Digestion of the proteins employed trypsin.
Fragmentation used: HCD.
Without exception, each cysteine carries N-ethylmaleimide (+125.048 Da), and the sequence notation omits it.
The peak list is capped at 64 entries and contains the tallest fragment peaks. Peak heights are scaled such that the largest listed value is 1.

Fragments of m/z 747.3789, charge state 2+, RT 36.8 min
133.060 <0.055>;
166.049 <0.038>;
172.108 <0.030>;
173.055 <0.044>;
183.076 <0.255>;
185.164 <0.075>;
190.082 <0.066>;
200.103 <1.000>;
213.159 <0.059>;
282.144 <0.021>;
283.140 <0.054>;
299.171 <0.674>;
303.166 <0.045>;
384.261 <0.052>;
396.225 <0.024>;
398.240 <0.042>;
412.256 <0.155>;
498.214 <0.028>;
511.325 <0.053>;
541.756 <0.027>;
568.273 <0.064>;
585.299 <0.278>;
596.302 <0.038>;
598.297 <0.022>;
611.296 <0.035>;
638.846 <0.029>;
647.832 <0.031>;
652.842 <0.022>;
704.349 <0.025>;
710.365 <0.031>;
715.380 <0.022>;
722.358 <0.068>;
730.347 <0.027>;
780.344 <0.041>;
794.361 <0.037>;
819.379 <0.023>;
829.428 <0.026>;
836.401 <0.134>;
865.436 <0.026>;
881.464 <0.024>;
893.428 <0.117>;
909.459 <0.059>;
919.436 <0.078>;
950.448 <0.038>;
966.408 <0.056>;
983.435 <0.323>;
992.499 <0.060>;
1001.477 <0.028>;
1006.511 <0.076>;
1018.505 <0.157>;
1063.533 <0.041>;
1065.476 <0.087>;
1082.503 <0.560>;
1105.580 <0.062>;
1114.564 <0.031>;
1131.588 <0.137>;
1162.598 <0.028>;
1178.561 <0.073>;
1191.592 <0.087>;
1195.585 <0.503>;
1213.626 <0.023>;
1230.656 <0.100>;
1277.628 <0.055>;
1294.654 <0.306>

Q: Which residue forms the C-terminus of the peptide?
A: That is asparagine (N).

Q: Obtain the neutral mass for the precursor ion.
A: 1492.743 Da, the result of (m/z minus 1.00728) times 2.

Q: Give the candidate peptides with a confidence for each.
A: AQVIVM[Oxidation]NHPGQIGN (high, 99%)

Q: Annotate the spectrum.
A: 133.060 = y1+, 172.108 = a2+, 173.055 = y2-NH3+, 183.076 = b2-NH3+, 185.164 = int(VI-CO), 190.082 = y2+, 200.103 = b2+, 213.159 = int(VI), 282.144 = b3-NH3+, 283.140 = int(PGQ), 299.171 = b3+, 303.166 = y3+, 384.261 = a4+, 396.225 = int(PGQI), 412.256 = b4+, 498.214 = int(VM[Oxidation]NH), 511.325 = b5+, 541.756 = y10++, 568.273 = y6-NH3+, 585.299 = y6+, 596.302 = b11++, 598.297 = y11++, 647.832 = y12++, 652.842 = b12++, 715.380 = p-CH4SO++, 722.358 = y7+, 819.379 = y8-NH3+, 836.401 = y8+, 881.464 = a8+, 909.459 = b8+, 919.436 = y9-CH4SO+, 966.408 = y9-NH3+, 983.435 = y9+, 1006.511 = b9+, 1018.505 = y10-CH4SO+, 1063.533 = b10+, 1065.476 = y10-NH3+, 1082.503 = y10+, 1131.588 = y11-CH4SO+, 1178.561 = y11-NH3+, 1191.592 = b11+, 1195.585 = y11+, 1230.656 = y12-CH4SO+, 1277.628 = y12-NH3+, 1294.654 = y12+

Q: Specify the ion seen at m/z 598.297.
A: m/z 598.297 represents y11++, namely the last 11 residues (IVMNHPGQIGN), charge 2+.

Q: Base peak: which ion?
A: m/z 200.103 is labelled b2+, which refers to the first 2 residues (AQ), charge 1+.

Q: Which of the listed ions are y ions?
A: y1, y2, y3, y6, y7, y8, y9, y10, y11 and y12.

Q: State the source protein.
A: Elongation factor 1-alpha (Rt10032_c19g6138, A0A511KP50, Rhodotorula toruloides), residues 340 to 353 (other genes whose proteins hold it: 5).